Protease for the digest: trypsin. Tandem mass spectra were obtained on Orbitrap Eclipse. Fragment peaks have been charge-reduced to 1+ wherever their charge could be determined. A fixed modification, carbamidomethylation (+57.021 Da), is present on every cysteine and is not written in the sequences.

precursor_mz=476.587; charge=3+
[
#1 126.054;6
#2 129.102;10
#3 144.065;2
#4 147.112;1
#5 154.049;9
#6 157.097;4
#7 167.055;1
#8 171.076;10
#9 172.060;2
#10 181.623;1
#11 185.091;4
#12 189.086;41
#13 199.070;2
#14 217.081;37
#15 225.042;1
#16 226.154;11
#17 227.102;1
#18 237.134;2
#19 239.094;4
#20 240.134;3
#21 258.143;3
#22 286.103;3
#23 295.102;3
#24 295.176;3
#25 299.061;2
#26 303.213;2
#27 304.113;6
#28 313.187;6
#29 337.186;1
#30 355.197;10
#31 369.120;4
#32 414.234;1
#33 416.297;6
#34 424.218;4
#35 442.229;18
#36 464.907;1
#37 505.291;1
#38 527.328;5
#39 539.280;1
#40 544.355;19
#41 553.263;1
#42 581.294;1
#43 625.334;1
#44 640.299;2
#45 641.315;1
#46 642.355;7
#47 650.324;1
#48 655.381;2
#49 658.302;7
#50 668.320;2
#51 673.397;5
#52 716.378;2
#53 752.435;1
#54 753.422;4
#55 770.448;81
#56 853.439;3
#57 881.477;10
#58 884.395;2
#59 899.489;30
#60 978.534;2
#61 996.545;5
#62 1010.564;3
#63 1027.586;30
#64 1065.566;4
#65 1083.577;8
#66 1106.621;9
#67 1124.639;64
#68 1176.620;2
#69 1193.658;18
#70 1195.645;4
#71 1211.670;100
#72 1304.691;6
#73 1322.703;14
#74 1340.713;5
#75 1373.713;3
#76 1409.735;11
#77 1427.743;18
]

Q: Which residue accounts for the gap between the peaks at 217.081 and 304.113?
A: The two peaks differ by 87.032; this matches serine (S), residue mass 87.032.

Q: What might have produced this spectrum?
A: SESPKEPEQLRK, very strong

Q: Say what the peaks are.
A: 147.112 -> y1+ | 303.213 -> y2+ | 416.297 -> y3+ | 544.355 -> y4+ | 673.397 -> y5+ | 770.448 -> y6+ | 899.489 -> y7+ | 1027.586 -> y8+ | 1124.639 -> y9+ | 1211.670 -> y10+ | 1340.713 -> y11+ | 217.081 -> b2+ | 304.113 -> b3+ | 658.302 -> b6+ | 884.395 -> b8+ | 129.102 -> y1-H2O+ | 527.328 -> y4-NH3+ | 655.381 -> y5-H2O+ | 752.435 -> y6-H2O+ | 753.422 -> y6-NH3+ | 881.477 -> y7-H2O+ | 1010.564 -> y8-NH3+ | 505.291 -> y8-H2O++ | 1106.621 -> y9-H2O+ | 1193.658 -> y10-H2O+ | 1322.703 -> y11-H2O+ | 199.070 -> b2-H2O+ | 286.103 -> b3-H2O+ | 189.086 -> a2+ | 1427.743 -> p+ | 157.097 -> internal SP-CO | 185.091 -> internal SP | 226.154 -> internal PK | 227.102 -> internal EP | 240.134 -> internal KE-H2O | 258.143 -> internal KE | 295.176 -> internal SPK-H2O | 313.187 -> internal SPK | 337.186 -> internal PKE-H2O | 355.197 -> internal PKE | 442.229 -> internal ESPK | 581.294 -> internal PKEPE

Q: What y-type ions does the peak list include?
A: y1, y2, y3, y4, y5, y6, y7, y8, y9, y10 and y11.